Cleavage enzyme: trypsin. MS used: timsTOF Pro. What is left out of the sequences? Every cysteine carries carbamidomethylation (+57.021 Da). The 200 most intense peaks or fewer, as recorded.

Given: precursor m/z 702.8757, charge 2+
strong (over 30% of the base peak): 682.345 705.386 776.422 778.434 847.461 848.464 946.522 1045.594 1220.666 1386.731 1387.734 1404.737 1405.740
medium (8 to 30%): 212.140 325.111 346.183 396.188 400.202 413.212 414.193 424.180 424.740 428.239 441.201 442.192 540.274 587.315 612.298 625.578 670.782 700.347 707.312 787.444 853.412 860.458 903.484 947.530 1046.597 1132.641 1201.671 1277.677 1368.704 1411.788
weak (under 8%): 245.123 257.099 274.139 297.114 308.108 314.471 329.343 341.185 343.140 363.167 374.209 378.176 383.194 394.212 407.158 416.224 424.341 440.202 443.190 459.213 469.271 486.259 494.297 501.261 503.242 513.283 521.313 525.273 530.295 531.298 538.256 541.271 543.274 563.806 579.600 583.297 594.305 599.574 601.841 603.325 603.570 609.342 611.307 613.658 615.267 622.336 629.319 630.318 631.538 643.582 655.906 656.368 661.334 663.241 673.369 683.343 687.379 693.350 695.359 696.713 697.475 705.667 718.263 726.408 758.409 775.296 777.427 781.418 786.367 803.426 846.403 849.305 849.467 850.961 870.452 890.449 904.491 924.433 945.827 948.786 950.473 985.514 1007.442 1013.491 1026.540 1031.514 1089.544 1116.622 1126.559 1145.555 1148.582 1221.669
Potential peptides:
1. QGSSVVAAPSFLGGK: 99%
Mods: none; Chemical formula: C62H101N17O20; Theoretical neutral mass: 1403.7409 Da; Error: -2.9 ppm; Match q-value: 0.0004; Neutral mass: 1403.737 Da
Fragment assignments: 521.313 y5, 705.386 y7, 776.422 y8, 847.461 y9, 946.522 y10, 1045.594 y11, 1132.641 y12, 459.213 b5, 629.319 b7, 700.347 b8, 1031.514 b11, 687.379 y7-H2O, 758.409 y8-H2O, 1201.671 y13-H2O, 630.318 y14-NH3++, 441.201 b5-H2O, 442.192 b5-NH3, 540.274 b6-H2O, 611.307 b7-H2O, 612.298 b7-NH3, 682.345 b8-H2O, 1013.491 b11-H2O, 1126.559 b12-H2O, 245.123 a3, 1404.737 precursor, 274.139 int. SSV, 683.343 b8-H2O iso1, 777.427 y8 iso1, 848.464 y9 iso1, 849.467 y9 iso2, 947.530 y10 iso1, 1046.597 y11 iso1, 1405.740 precursor iso1